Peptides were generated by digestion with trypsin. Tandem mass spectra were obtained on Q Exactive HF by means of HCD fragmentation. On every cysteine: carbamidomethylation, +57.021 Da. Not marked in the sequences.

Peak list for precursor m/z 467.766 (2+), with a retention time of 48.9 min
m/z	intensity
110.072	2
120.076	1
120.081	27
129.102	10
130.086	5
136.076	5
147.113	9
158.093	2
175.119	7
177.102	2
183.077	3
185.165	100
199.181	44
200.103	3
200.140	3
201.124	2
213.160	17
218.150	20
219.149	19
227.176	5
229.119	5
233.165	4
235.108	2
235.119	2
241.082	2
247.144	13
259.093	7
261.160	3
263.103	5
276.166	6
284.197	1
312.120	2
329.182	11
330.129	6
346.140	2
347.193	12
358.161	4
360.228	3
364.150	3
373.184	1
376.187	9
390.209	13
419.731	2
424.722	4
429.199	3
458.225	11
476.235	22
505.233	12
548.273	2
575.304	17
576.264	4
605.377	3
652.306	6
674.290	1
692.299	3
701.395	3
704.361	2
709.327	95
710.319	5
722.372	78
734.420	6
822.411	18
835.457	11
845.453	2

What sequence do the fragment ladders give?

The precursor has m/z 467.766 and charge 2+, which gives a neutral mass of 933.517 Da.

y ladder from the C-terminus, baseline water + proton = 19.018:
y1 147.113: +128.095 = K
y2 218.150: +71.037 = A
y3 347.193: +129.043 = E
y4 476.235: +129.042 = E
y5 575.304: +99.069 = V
y6 722.372: +147.068 = F
y7 835.457: +113.085 = L/I
Remainder from the last y ion to MH+: 99.07 = V

With a proton (1.007) as the starting point, the b ladder from the N-terminus reads:
b2 213.160: +212.153 = a gap, perhaps L/I + V
b3 360.228: +147.068 = F

The peptide assignment is VIFVEEAK, for which the calculated mass is 933.517 Da. Telling L from I takes more than these masses.

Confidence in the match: 99%
Explained peaks: imm(F) = 120.081 | y1-H2O+ = 129.102 | y1-NH3+ = 130.086 | y1+ = 147.113 | a2+ = 185.165 | y2-H2O+ = 200.140 | y2-NH3+ = 201.124 | b2+ = 213.160 | y2+ = 218.150 | FV-CO internal = 219.149 | VE internal = 229.119 | IF-CO internal = 233.165 | EE-H2O internal = 241.082 | FV internal = 247.144 | EE internal = 259.093 | IF internal = 261.160 | EEA-H2O internal = 312.120 | y3-H2O+ = 329.182 | EEA internal = 330.129 | y3+ = 347.193 | VEE internal = 358.161 | b3+ = 360.228 | FVE internal = 376.187 | VEEA internal = 429.199 | y4-H2O+ = 458.225 | y4+ = 476.235 | FVEE internal = 505.233 | y5+ = 575.304 | y6-H2O+ = 704.361 | y6+ = 722.372 | y7+ = 835.457